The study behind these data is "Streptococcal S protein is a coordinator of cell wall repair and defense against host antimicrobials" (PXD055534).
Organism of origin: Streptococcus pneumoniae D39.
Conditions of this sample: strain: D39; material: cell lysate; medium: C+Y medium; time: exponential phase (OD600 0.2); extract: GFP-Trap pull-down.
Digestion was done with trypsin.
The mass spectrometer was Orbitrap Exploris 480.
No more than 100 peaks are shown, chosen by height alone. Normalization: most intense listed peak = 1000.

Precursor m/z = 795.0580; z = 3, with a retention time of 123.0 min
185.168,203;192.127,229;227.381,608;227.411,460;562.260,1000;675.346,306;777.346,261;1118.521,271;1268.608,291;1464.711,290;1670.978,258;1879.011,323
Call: GTIFVNPGTEVYEGMIIGENSR (60%)
Labelled peaks: 562.260 is y_5; 675.346 is y_6; 1268.608 is y_11; 1464.711 is b_14